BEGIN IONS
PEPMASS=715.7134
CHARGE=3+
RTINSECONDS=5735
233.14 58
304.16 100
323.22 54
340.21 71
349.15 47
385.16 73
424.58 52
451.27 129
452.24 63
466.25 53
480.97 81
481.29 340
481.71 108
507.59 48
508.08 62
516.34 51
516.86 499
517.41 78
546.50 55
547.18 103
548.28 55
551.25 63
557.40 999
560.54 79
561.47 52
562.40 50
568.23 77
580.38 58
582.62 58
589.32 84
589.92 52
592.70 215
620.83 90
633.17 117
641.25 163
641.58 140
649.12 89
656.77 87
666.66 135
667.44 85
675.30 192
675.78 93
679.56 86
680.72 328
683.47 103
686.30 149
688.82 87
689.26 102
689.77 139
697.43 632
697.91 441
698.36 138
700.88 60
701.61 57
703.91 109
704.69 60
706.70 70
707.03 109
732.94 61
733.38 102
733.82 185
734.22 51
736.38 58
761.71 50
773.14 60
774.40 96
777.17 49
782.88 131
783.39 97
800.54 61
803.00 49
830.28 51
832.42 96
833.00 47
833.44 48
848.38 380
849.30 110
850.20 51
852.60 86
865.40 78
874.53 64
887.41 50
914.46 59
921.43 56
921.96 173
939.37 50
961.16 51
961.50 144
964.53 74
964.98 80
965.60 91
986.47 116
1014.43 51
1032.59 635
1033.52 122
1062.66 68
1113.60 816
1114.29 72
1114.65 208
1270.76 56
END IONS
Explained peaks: y2 +ER 304.16; y5 +EEL 675.30; y6 +V 774.40; y7 +L 887.41; y9 +PE 1113.60; y9++ 557.40; y10++ +A 592.70; b2 +(tmtpro)-EL 547.18; b5 +EDG 848.38; b6 +L 961.50; b6++ 481.29; b7 +A 1032.59; b7++ 516.86; b10++ +PEL 686.30; b14++ 921.96; b15++ +E 986.47; b9-H2O++ 620.83; b5 M+1 849.30; b7 M+1 1033.52
Possible sequences:
#1 (tmtpro)-ELEDGLAPELVEELER 0.99
PTMs: a TMTpro tag on the N-terminus
Elemental formula: C87[13C]7H154N20[15N]2O34
Mass error: +0.5 ppm
Explained intensity: 41%
Bonds covered: 9 of 15
Protein match: Bacterial proteasome activator (KY5_4128, A0A291QCA9)
Protein positions: 85-100
Taxon: Streptomyces formicae
Measured neutral mass: 2144.118 Da
Order not fixed by the main ion series: E1-L2, E3-G5, P8-E9, E12-L14

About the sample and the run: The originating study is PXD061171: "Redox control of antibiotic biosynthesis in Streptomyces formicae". Sample species: Streptomyces formicae. Recorded for this sample: material: whole-cell biomass; medium: SFM agar; time: 5 days growth. The protein sample was treated with trypsin for digestion. Fragmentation by CID; spectra measured on Orbitrap Eclipse. The fragment scans are low resolution (about ±0.5 m/z).